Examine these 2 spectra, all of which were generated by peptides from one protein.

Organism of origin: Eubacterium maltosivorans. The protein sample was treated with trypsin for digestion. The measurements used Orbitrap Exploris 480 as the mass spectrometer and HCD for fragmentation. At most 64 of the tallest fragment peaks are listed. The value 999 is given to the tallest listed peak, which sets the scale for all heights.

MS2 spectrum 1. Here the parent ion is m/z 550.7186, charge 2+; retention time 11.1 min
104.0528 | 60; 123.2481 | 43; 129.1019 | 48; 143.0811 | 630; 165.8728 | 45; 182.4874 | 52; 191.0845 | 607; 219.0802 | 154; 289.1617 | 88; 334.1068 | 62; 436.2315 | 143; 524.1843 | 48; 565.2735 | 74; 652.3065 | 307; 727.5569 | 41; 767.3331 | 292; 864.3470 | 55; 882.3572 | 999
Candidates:
1. SMDDSEFNR (confident)
Peak assignments: y7 at 882.36 | a2 at 191.08 | y5 at 652.31 | y6 at 767.33 | b2 at 219.08 | y3 at 436.23 | y2 at 289.16 | y4 at 565.27 | b3 at 334.11 | immonium M at 104.05 | y7-18 at 864.35

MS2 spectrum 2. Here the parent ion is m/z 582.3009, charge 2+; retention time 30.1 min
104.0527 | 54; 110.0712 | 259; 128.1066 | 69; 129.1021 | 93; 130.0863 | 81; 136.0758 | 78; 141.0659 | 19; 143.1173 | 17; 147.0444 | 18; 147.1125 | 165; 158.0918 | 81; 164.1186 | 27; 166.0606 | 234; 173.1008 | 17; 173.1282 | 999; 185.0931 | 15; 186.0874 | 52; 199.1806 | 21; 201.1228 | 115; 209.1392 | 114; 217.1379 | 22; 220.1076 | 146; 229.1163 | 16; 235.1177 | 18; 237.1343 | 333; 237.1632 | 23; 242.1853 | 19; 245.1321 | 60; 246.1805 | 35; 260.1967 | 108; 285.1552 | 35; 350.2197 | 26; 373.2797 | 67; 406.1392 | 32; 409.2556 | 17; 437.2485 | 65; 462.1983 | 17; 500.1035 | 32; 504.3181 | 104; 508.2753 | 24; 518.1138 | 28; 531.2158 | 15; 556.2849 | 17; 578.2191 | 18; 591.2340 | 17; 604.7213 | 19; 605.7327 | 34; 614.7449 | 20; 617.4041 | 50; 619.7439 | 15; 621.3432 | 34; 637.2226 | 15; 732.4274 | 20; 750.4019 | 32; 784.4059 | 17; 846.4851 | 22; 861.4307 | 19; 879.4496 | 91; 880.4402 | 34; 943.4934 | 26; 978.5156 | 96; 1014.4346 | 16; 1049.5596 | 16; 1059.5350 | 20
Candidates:
1. NAVEEIFDVK (confident)
Peak assignments: y1 at 147.11 | y8 at 978.52 | y1-18 at 129.10 | y7 at 879.45 | a2 at 158.09 | y1-17 at 130.09 | b2 at 186.09 | b3 at 285.16 | y2 at 246.18 | y6 at 750.40 | y4 at 508.28 | y7-18 at 861.43

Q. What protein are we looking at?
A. Large ribosomal subunit protein uL23 (rplW, A0A4P9C8C2).

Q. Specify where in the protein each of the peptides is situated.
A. SMDDSEFNR (17-25), NAVEEIFDVK (41-50).

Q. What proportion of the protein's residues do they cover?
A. The sequence coverage is 19 of 96 residues, equal to 20%.